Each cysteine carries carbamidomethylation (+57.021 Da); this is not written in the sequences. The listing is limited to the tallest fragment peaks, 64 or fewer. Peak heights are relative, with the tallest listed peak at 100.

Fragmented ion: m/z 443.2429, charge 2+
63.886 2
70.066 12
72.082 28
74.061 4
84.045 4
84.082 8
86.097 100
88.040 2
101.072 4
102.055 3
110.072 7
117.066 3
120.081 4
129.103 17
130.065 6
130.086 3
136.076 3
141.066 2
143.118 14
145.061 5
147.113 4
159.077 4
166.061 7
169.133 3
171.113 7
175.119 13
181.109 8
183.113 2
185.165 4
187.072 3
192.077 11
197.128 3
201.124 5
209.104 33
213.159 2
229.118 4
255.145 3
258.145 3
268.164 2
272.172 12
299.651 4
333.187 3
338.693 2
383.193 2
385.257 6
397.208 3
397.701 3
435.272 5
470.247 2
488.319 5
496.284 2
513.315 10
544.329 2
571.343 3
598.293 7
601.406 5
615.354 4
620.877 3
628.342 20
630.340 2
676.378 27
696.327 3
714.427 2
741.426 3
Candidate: SGLDQLPR
Confidence in the match: almost certain
Modifications: none
Elemental formula: C37H64N12O13
Precursor mass error: -0.4 ppm
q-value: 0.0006
Specificity: one end was not made by the enzyme
Residues the ladder does not order: S1-G2
Explained peaks: 70.066 is imm(P) | 84.045 is imm(Q-NH3) | 86.097 is imm(L/I) | 88.040 is imm(D) | 101.072 is imm(Q) | 117.066 is a2 | 145.061 is b2 | 175.119 is y1 | 255.145 is y2-NH3 | 258.145 is b3 | 272.172 is y2 | 385.257 is y3 | 496.284 is y4-NH3 | 513.315 is y4 | 628.342 is y5 | 741.426 is y6

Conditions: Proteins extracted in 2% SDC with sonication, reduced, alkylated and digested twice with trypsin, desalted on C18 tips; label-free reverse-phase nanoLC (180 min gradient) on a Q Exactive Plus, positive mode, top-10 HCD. Sample details: organism: Synechococcus; treatment: cyanophage infection. For digestion, trypsin was used. Fragmentation = HCD.